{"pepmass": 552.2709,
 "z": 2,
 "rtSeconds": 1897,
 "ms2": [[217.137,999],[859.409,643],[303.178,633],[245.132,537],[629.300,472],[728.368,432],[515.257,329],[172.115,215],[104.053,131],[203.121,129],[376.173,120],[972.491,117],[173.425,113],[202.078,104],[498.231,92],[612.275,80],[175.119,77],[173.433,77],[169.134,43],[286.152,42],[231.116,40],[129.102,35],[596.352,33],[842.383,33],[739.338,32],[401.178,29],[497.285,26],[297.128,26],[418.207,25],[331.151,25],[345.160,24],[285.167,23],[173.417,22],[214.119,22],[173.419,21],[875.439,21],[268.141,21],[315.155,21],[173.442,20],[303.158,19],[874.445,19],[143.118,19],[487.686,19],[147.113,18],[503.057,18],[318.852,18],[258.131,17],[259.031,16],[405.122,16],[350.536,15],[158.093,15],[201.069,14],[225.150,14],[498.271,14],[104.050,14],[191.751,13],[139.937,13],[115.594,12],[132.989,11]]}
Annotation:
175.119  y(1) +R
303.178  y(2) +Q
418.207  y(3) +D
515.257  y(4) +P
258.131  y(4)(2+)
629.300  y(5) +N
315.155  y(5)(2+)
728.368  y(6) +V
859.409  y(7) +M
972.491  y(8) +L
245.132  b(2) +ML
376.173  b(3) +M
158.093  y(1)-17
285.167  y(2)-18
286.152  y(2)-17
401.178  y(3)-17
498.231  y(4)-17
612.275  y(5)-17
842.383  y(7)-17
217.137  a(2)
203.121  int(MV-28)
214.119  int(VN)
231.116  int(MV)
345.160  int(MVN)
104.053  Imm-M
Best candidate: MLMVNPDQR, probability 0.99
Chemical formula: C45H78N14O14S2; Calculated monoisotopic mass: 1102.5263 Da; Precursor error: +0.8 ppm; Intensity explained: 82%; Bonds covered: 8 of 8; Organism: Salmo salar; Observed mass: 1102.527 Da; Order not shown by the fragments: none

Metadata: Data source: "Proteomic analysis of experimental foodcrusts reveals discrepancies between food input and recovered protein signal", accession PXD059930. Protein cleavage by trypsin. Acquisition details: instrument Orbitrap Fusion, fragmentation HCD.